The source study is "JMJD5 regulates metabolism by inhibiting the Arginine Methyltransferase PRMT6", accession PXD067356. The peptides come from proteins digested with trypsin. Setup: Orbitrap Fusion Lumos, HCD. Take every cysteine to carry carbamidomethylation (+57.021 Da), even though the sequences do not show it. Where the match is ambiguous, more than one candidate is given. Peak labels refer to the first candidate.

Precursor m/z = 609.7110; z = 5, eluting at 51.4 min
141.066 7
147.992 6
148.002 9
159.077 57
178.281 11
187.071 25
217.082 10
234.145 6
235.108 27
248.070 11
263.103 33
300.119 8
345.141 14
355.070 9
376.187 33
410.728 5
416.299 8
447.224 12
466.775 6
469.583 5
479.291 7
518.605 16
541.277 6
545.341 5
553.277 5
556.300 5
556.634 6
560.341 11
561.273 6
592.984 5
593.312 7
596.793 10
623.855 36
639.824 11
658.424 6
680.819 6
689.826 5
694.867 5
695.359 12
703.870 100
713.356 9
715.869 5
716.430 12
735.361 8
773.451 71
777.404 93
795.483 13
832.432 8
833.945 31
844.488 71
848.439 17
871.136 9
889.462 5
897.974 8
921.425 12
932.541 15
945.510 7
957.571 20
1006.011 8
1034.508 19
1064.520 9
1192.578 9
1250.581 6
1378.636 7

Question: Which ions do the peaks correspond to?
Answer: a(2)+ (159.077); b(2)+ (187.071); internal SE (217.082); internal SC (248.070); internal SEQ (345.141); y(3)+ (416.299); y(7)++ (466.775); y(11)+++ (469.583); y(12)+++ (518.605); y(4)+ (545.341); y(13)+++ (556.300); y(13)+++ isotope (556.634); b(10)++ (561.273); y(10)++ (623.855); y(5)+ (658.424); b(12)-H2O++ (680.819); b(12)++ (689.826); y(11)-H2O++ (694.867); y(11)-NH3++ (695.359); y(11)++ (703.870); y(12)++ (777.404); y(6)+ (795.483); y(13)++ (833.945); y(21)+++ (871.136); y(14)-NH3++ (889.462); y(14)++ (897.974); b(8)+ (921.425); y(7)+ (932.541); y(16)++ (1006.011); b(9)+ (1034.508); b(11)+ (1250.581); b(12)+ (1378.636)

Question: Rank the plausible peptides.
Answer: DASCLFRAISEQLFCSQVHHLEIRK
How sure: confident, 99%
Probable co-eluting peptide: DFLAGGVAAAISK (2+), giving y(2)+ (234.145); b(2)+ (263.103); b(3)+ (376.187); b(4)+ (447.224); y(6)+ (560.341); y(8)+ (716.430); y(9)+ (773.451); y(10)+ (844.488); y(11)+ (957.571)